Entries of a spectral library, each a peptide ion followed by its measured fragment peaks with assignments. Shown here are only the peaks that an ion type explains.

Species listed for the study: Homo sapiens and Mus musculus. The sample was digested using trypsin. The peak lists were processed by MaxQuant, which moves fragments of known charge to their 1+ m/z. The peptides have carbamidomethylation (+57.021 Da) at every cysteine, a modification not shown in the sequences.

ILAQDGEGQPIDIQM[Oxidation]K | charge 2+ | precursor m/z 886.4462
(101.071 11) = Q immonium
(129.101 32) = y1-H2O
(199.179 24) = a2
(227.173 12) = b2
(294.145 9) = y2
(298.210 8) = b3
(315.126 10) = internal-AQD
(422.206 26) = y3
(535.283 7) = y4
(541.289 8) = b5
(650.311 27) = y5
(860.442 100) = y7
(884.441 10) = a9
(912.432 24) = b9
(1045.518 14) = y9
(1346.605 23) = y12
Confidence: confident

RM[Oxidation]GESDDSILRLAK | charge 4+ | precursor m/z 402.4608
(102.055 38) = E immonium
(129.102 100) = y1-H2O
(130.086 25) = y1-NH3
(147.112 52) = y1
(201.123 25) = y2-NH3
(240.144 22) = b2-CH4SO
(304.142 15) = b2
(333.167 13) = a3
(361.165 28) = b3
(400.771 42) = y7++
(490.204 20) = b4
(600.414 36) = y5
(713.502 15) = y6
(915.557 37) = y8
(1030.583 45) = y9
(1099.605 13) = y10-H2O
(1117.613 51) = y10
Confidence: confident